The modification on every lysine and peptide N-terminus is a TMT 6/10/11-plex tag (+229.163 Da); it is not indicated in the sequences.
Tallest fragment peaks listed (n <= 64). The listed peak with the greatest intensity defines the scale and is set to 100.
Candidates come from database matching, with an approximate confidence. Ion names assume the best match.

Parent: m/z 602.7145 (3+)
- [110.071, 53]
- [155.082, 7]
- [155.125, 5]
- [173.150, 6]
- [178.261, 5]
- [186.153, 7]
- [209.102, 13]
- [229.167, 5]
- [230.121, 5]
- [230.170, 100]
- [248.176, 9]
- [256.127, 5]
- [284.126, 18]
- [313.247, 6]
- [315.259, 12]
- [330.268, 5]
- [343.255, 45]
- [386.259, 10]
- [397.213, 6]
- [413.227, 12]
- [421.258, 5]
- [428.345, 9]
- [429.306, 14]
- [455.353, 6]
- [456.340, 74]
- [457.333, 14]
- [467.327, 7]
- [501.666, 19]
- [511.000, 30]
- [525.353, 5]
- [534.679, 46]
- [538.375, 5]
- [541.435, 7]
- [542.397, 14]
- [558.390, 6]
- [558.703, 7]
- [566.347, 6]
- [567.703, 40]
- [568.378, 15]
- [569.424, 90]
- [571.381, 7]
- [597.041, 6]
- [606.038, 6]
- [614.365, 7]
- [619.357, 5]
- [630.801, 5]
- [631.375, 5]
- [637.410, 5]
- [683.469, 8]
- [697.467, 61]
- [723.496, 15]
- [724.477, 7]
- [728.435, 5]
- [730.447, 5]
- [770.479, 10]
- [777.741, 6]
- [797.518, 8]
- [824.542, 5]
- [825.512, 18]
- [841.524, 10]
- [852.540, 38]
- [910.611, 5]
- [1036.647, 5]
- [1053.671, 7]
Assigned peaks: 770.479: y5; 841.524: y6; 421.258: y6++; 619.357: y10++; 343.255: b1; 456.340: b2; 569.424: b3; 723.496: b5; 852.540: b6; 1036.647: b8; 697.467: b9++; 315.259: a1; 428.345: a2; 541.435: a3; 824.542: a6; 597.041: prec-NH3+++; 155.082: int(PG); 209.102: int(HA); 284.126: int(PGE); 429.306: int(AK); 110.071: imm. H; 230.170: whole tag
Putative peptide: LLLPGELAKHAVS (0.99)
PTMs: only the fixed ones
Calculated monoisotopic mass: 1805.1181 Da
Mass error: +2.0 ppm
Backbone bonds with an ion: 8 of 12
Order not fixed by the main ion series: P4-G5, H10-S13

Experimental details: Organisms in this study: Homo sapiens and Rattus norvegicus. The protease here was Arg-C. Fragmentation by HCD; spectra measured on Orbitrap Fusion Lumos.